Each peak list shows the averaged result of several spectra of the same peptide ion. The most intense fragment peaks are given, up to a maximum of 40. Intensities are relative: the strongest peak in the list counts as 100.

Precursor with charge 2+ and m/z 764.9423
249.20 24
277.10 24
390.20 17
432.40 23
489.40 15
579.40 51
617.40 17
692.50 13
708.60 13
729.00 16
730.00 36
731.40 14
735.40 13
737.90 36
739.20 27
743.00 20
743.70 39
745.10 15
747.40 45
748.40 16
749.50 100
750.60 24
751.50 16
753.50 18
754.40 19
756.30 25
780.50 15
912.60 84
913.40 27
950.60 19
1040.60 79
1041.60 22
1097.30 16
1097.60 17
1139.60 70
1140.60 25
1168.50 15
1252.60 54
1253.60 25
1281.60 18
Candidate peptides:
#1 YIIVQYGLFALTK	0.99
Modified residues: none
Monoisotopic mass: 1527.8701 Da
Share of listed intensity explained: 70%
Taxon: Schizosaccharomyces pombe
Residues the ladder does not order: Y1-I2, T12-K13
Ions assigned:
249.20 24 a2
277.10 24 b2
390.20 17 b3
432.40 23 y4
489.40 15 b4
579.40 51 y5
617.40 17 b5
692.50 13 y6
708.60 13 n/a
729.00 16 n/a
730.00 36 n/a
731.40 14 y7-H2O
735.40 13 n/a
737.90 36 n/a
739.20 27 n/a
743.00 20 n/a
743.70 39 n/a
745.10 15 n/a
747.40 45 n/a
748.40 16 n/a
749.50 100 y7
750.60 24 y7 iso1
751.50 16 n/a
753.50 18 n/a
754.40 19 n/a
756.30 25 prec-H2O++
780.50 15 b6
912.60 84 y8
913.40 27 y8 iso1
950.60 19 b8
1040.60 79 y9
1041.60 22 y9 iso1
1097.30 16 n/a
1097.60 17 b9
1139.60 70 y10
1140.60 25 y10 iso1
1168.50 15 b10
1252.60 54 y11
1253.60 25 y11 iso1
1281.60 18 b11

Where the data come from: Sample species: Schizosaccharomyces pombe. Fragmented using CID. The fragment scans are low resolution (about ±0.5 m/z).